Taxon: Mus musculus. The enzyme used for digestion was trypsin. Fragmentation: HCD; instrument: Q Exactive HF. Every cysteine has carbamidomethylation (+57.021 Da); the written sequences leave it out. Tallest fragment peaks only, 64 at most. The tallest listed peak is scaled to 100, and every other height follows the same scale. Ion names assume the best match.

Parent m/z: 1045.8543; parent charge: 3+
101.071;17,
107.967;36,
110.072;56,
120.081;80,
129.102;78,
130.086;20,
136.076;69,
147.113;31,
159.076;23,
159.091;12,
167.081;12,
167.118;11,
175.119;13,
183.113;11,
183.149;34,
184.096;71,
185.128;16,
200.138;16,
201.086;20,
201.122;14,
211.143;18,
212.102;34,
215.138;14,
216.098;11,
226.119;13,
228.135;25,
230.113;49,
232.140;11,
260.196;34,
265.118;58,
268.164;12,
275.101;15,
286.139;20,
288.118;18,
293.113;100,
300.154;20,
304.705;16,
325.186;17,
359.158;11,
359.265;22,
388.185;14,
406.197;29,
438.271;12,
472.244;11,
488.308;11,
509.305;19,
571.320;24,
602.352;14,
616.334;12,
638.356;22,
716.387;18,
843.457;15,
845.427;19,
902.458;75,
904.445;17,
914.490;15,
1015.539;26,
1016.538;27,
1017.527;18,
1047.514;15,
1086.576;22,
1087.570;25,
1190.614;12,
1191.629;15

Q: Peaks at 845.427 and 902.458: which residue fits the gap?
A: Observed difference: 57.031. Matching residue: glycine (G). Residue mass: 57.021.

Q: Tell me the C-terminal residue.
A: K = lysine.

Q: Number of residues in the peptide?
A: 28 residues long.

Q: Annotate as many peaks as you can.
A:
mz,ion
120.081,imm(F)
129.102,y1-H2O
130.086,y1-NH3
136.076,imm(Y)
147.113,y1
159.076,internal AS
183.149,internal LP-CO
185.128,internal LA
201.086,internal AE
211.143,internal LP
212.102,internal ASA-H2O
228.135,internal IGG
230.113,internal ASA
260.196,y2
265.118,a2
268.164,internal PIG
275.101,b2-H2O
288.118,internal SAE
293.113,b2
300.154,internal K[+100.0160]A
325.186,internal PIGG
359.158,internal ASAE
359.265,y3
388.185,b3-H2O
406.197,b3
438.271,internal PIGGL
488.308,y4
509.305,internal PIGGLA
602.352,y5
616.334,b5
716.387,y6
843.457,b8
845.427,y7
902.458,y8
914.490,b9
1015.539,y9
1016.538,y9 13C
1086.576,y10
1087.570,y10 13C
1190.614,b11

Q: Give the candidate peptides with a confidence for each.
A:
* EYLPIGGLAEFCK[+100.0160]ASAELALGENNEVLK [99%]

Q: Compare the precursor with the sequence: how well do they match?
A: By calculation the m/z is 1045.8567, which means an error of -2.3 ppm.

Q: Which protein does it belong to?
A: Aspartate aminotransferase, mitochondrial (Got2, P05202), residues 95 to 122.